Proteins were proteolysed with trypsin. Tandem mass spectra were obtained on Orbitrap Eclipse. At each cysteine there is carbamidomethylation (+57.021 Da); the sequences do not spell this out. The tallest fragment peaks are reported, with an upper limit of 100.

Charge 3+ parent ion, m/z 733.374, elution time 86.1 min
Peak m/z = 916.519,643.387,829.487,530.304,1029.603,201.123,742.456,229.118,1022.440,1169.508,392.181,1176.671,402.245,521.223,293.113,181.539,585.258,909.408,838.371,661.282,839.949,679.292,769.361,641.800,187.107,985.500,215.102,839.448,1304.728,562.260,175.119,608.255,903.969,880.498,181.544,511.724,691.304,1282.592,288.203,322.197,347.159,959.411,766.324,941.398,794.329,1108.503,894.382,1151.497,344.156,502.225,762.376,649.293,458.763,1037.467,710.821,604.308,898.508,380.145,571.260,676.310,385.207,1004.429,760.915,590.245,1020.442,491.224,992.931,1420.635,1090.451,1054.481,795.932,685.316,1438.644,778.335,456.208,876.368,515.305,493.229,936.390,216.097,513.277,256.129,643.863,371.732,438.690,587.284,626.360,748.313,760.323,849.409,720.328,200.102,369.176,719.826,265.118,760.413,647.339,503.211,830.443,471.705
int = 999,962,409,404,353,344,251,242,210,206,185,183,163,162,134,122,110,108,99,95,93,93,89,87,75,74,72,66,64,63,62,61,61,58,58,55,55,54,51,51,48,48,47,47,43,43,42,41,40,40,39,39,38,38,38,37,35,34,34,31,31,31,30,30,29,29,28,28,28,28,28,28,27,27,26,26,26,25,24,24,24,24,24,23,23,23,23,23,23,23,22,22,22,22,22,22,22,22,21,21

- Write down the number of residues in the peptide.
  19 amino acid residues.

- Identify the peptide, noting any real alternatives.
  DLYESASQQFLSSVIQNLR [near certain]

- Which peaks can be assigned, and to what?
  y1+ = 175.119; internal SV = 187.107; a2+ = 201.123; internal SQ = 216.097; b2+ = 229.118; internal YE-CO = 265.118; y2+ = 288.203; internal YE = 293.113; y5++ = 322.197; internal SQQ = 344.156; y6++ = 371.732; internal YES = 380.145; b3+ = 392.181; y3+ = 402.245; y8++ = 458.763; internal SQQF = 491.224; a4+ = 493.229; b4-H2O+ = 503.211; y4-NH3+ = 513.277; y9++ = 515.305; b4+ = 521.223; y4+ = 530.304; b5-H2O+ = 590.245; b5+ = 608.255; y5-NH3+ = 626.360; y5+ = 643.387; y11-H2O++ = 643.863; b6-H2O+ = 661.282; b6+ = 679.292; y6+ = 742.456; b7-H2O+ = 748.313; y13++ = 760.413; y13++ isotope = 760.915; b7+ = 766.324; y14++ = 795.932; y7+ = 829.487; y15-H2O++ = 830.443; y15++ = 839.448; y15++ isotope = 839.949; b8-H2O+ = 876.368; b8+ = 894.382; y8-H2O+ = 898.508; y16++ = 903.969; y8+ = 916.519; y17++ = 985.500; b9-H2O+ = 1004.429; b9+ = 1022.440; y9+ = 1029.603; b10-H2O+ = 1151.497; b10+ = 1169.508; y10+ = 1176.671; b11+ = 1282.592; y11+ = 1304.728; b13-H2O+ = 1438.644